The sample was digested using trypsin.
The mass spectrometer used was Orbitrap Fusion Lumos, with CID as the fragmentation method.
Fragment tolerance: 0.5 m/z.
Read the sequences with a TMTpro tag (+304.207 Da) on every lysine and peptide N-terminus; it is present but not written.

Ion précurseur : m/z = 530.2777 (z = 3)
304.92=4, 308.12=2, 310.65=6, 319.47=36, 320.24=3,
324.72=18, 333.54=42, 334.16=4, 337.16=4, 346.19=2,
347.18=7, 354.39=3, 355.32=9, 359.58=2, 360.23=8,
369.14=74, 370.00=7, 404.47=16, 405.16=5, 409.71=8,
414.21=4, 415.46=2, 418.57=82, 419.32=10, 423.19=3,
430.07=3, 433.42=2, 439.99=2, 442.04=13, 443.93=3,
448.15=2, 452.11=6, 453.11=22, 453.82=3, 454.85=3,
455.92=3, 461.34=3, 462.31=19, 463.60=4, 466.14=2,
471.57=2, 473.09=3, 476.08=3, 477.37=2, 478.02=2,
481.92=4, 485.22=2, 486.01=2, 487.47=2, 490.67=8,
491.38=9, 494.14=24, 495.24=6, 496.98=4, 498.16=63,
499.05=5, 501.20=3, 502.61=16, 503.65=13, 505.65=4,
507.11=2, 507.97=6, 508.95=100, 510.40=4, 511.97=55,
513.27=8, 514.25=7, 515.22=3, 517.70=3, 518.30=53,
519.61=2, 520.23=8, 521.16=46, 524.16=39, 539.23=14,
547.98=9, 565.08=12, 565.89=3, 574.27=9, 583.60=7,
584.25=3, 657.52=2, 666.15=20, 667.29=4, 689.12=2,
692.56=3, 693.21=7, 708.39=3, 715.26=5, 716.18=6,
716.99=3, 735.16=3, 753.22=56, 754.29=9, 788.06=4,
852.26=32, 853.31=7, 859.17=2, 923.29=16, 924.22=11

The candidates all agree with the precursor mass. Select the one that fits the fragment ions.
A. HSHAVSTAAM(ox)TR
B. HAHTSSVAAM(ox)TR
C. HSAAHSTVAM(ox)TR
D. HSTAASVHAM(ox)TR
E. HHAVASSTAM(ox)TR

Answer: A (HSHAVSTAAM(ox)TR).

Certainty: 0.99
Peak identities: y6-H2O++ or b3-H2O++ 324.72, y6++ or b3++ 333.54, b4++ 369.14, b5++ 418.57, b1 442.04, b6-H2O++ or y9-H2O++ 453.11, y9++ or b6++ 462.31, y4-H2O 476.08, y4 494.14, y4 iso1 495.24, a2 501.20, precursor-H2O+++ 524.16, b8-H2O++ 539.23, y5 565.08, y5 iso1 565.89, y11++ 574.27, y6 or b3 666.15, y7 753.22, y7 iso1 754.29, y8 852.26, y8 iso1 853.31, y9 or b6 923.29